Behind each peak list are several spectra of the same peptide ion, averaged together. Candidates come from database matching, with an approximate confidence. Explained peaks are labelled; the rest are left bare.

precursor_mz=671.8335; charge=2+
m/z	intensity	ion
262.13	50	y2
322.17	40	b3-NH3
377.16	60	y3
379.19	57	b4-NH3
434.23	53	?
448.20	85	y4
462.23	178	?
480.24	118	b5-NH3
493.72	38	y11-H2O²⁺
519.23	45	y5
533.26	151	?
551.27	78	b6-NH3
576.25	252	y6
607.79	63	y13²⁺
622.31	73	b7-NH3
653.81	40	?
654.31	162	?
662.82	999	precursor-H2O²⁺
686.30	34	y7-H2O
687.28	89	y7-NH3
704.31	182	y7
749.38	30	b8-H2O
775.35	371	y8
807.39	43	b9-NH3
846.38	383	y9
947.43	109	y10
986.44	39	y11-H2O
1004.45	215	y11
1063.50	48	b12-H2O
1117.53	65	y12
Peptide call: QPIGTAAQGAADDK
Match confidence: 99%
Share of listed intensity explained: 86%
Cleavages seen: 12 of 13
Species: Zea mays
Order not shown by the fragments: D13-K14

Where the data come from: In terms of species, the sample is from Zea mays. Fragmentation = CID.